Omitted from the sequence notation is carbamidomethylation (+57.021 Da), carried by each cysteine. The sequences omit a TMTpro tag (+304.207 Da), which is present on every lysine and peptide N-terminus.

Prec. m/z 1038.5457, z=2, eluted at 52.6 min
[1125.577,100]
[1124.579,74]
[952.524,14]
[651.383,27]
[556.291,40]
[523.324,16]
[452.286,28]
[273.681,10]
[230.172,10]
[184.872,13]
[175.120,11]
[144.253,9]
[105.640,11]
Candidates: {"FAQVSDPTVGVDFFSR": "90%"}
Chemical formula: C89[13C]7H143N21[15N]2O28 | Monoisotopic mass: 2075.0648 Da | Precursor mass error: +5.8 ppm | Intensity explained: 82% | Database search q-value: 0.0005 | Protein match: Ras-related protein Rab-39B (Rab39b, Q8BHC1) | Location: 33-48 | Species: Mus musculus
Fragment matches:
175.120	y1+
556.291	y4+
1124.579	y10+
452.286	b1+
523.324	b2+
651.383	b3+
1125.577	y10+ 13C

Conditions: Source organism: Mus musculus. Cleaved with trypsin. The data come from Orbitrap Fusion Lumos.